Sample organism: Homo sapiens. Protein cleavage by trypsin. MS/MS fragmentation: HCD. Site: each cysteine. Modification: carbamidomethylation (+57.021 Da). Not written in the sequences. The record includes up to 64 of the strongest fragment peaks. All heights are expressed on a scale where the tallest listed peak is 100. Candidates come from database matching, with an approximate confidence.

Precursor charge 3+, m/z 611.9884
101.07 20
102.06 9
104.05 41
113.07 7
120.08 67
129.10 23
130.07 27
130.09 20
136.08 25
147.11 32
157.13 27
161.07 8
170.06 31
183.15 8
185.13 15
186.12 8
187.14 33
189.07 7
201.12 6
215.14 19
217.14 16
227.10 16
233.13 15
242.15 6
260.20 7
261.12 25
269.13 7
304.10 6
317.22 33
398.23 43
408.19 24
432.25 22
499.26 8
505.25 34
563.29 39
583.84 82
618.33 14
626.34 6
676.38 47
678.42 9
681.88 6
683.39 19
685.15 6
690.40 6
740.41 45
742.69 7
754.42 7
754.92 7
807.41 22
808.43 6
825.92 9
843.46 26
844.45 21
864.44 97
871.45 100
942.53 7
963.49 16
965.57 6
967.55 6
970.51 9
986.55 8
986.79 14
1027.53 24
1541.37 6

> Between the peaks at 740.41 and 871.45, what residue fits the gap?
The gap amounts to 131.04; the matching residue is methionine (M) at residue mass 131.04.

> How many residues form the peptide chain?
17 residues in total.

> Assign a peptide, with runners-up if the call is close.
ALQRVDGMVGMLMDGLK
Estimated probability: 0.99

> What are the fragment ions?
{"101.07": "immonium Q", "104.05": "immonium M", "129.10": "y1-H2O", "130.09": "y1-NH3", "147.11": "y1", "157.13": "a2", "161.07": "int(GM-CO)", "185.13": "b2", "189.07": "int(GM)", "242.15": "int(LQ)", "260.20": "y2", "304.10": "int(DGM)", "317.22": "y3", "432.25": "y4", "499.26": "int(QRVD)", "563.29": "y5", "676.38": "y6", "683.39": "b6", "740.41": "b7", "807.41": "y7", "843.46": "a8", "864.44": "y8", "871.45": "b8", "963.49": "y9", "970.51": "b9", "1027.53": "b10"}

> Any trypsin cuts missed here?
Cleavage was missed after R4, for a total of 1.